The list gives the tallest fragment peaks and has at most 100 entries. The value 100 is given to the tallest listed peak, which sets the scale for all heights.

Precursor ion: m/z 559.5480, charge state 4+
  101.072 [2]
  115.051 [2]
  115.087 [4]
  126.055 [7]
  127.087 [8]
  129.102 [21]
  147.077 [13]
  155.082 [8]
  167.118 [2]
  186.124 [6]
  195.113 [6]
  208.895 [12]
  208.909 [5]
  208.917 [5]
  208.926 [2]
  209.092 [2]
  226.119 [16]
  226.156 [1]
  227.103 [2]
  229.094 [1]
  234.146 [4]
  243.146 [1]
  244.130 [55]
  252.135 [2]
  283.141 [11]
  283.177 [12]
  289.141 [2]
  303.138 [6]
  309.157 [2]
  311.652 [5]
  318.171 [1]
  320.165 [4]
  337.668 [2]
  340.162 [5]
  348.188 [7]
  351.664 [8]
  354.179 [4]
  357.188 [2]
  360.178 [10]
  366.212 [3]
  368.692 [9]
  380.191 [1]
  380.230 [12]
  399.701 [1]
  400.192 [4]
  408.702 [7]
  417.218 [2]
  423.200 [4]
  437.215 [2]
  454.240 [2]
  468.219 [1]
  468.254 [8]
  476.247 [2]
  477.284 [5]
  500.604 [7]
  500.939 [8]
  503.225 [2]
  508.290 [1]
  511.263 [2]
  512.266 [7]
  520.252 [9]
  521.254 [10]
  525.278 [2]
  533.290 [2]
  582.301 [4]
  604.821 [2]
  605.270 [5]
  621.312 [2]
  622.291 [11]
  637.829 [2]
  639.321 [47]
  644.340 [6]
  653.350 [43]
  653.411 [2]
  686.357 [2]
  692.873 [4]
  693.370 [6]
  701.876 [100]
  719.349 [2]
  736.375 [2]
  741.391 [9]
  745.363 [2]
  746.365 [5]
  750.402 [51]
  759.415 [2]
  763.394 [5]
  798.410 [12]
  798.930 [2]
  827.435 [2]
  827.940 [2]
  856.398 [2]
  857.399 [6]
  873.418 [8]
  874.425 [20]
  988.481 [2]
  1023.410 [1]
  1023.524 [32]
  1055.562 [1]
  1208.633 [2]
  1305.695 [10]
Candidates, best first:
1. GGNKPQGPPPPGKPQGPPAQGGSK, 0.99
Source protein: Basic salivary proline-rich protein 1 (PRB1, P04280) | Species: Homo sapiens
Labelled peaks: 234.15: y2, 348.19: y4, 476.25: y5, 644.34: y7, 741.39: y8, 798.41: y9, 1023.52: y11, 512.27: y11++, 1208.63: y13, 604.82: y13++, 1305.70: y14, 653.35: y14++, 701.88: y15++, 468.25: y15+++, 750.40: y16++, 500.60: y16+++, 798.93: y17++, 827.44: y18++, 115.05: b2, 229.09: b3, 357.19: b4, 454.24: b5, 582.30: b6, 639.32: b7, 320.17: b7++, 736.38: b8, 368.69: b8++, 417.22: b9++, 129.10: y1-H2O, 692.87: y15-H2O++, 693.37: y15-NH3++, 340.16: b4-NH3, 437.22: b5-NH3, 283.14: b6-NH3++, 621.31: b7-H2O, 622.29: b7-NH3, 311.65: b7-NH3++, 719.35: b8-NH3, 360.18: b8-NH3++, 408.70: b9-NH3++, 127.09: int GP-CO, 155.08: int GP, 167.12: int PP-CO, 186.12: int GK, 195.11: int PP, 226.12: int PQ, 226.16: int KP, 243.15: int NK, 252.14: int GPP, 283.18: int PGK, 354.18: int PAQG, 380.19: int PQGP, 380.23: int PPGK, 477.28: int PPPGK, 508.29: int PGKPQ, 101.07: Q immonium, 500.94: y16+++ 13C, 827.94: y18++ 13C

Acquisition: Species of origin: Homo sapiens. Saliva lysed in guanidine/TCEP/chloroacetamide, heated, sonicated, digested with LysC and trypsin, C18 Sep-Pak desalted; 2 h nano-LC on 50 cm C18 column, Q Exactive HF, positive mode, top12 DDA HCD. Sample conditions: material: stimulated saliva; extract: LysC and trypsin digest; method: nano-LC C18 reversed phase, Q Exactive HF, top12 DDA HCD. Ions fragmented via HCD.